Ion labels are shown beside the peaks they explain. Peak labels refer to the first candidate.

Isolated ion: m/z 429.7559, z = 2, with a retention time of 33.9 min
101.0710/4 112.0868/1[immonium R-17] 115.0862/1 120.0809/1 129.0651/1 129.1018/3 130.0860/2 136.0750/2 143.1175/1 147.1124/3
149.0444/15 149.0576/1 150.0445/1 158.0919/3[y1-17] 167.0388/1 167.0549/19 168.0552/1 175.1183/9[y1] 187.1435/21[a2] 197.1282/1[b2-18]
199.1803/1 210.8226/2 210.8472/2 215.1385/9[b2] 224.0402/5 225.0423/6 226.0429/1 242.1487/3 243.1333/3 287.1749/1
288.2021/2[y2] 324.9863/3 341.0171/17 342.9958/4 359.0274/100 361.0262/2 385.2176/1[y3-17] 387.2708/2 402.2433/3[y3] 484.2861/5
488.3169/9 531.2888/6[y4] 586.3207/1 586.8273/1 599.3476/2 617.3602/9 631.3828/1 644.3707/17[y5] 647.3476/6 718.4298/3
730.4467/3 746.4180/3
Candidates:
1) TLLENLR	0.90
Modifications: none | Calculated mass: 857.4971 Da | Bonds covered: 5 of 6 | Measured neutral mass: 857.497 Da | Stretches of unproven order: T1-L2
Probable co-eluting peptide: GALETVLR, charge 2, m/z 429.76; its peaks: 129.07 = b2 | 242.15 = b3 | 387.27 = y3 | 488.32 = y4 | 617.36 = y5 | 730.45 = y6

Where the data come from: Digestion enzyme: trypsin. The experiment used Q Exactive HF as its mass spectrometer.